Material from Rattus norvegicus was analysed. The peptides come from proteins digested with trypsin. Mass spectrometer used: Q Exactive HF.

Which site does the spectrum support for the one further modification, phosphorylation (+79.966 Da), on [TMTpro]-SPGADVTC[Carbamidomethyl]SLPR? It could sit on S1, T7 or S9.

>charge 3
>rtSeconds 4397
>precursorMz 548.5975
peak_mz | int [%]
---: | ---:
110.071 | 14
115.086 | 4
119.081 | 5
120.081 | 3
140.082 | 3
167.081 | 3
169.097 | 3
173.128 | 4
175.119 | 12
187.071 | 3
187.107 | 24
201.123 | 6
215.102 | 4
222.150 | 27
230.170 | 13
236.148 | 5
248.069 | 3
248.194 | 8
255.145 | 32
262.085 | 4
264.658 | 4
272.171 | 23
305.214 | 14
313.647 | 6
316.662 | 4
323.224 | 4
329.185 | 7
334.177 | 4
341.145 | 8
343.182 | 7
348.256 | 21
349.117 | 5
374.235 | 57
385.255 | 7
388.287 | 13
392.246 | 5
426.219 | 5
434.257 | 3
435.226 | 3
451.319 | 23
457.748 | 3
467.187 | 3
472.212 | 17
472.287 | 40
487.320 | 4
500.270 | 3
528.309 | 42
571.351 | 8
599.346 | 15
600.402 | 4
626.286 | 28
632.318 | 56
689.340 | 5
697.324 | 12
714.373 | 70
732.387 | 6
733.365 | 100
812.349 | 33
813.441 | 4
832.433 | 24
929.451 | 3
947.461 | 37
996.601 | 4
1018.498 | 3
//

Site: S1. Peptide: [TMTpro]-S[Phospho]PGADVTC[Carbamidomethyl]SLPR. The ion evidence from y6 at 733.365, b5 at 812.349 and y8 at 947.461 matches a modified S1 and not a modification on T7. The observation of y4 at 472.287, y5 at 632.318 and y6 at 733.365 is consistent with S1 and inconsistent with S9.

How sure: 99%
Fragment assignments: 173.128 -> internal-VT-CO; 175.119 -> y1; 187.071 -> internal-AD; 187.107 -> internal-DV-CO; 201.123 -> internal-VT; 215.102 -> internal-DV; 248.069 -> internal-C[Carbamidomethyl]S; 255.145 -> y2-NH3; 262.085 -> internal-TC[Carbamidomethyl]; 272.171 -> y2; 305.214 -> cleaved tag; 316.662 -> y5++; 341.145 -> internal-PGAD; 349.117 -> internal-TC[Carbamidomethyl]S; 385.255 -> y3; 472.212 -> b1; 472.287 -> y4; 528.309 -> b3-H3PO4; 599.346 -> b4-H3PO4; 626.286 -> b3; 632.318 -> y5; 697.324 -> b4; 714.373 -> b5-H3PO4; 733.365 -> y6; 812.349 -> b5; 813.441 -> b6-H3PO4; 832.433 -> y7; 929.451 -> y8-H2O; 947.461 -> y8; 1018.498 -> y9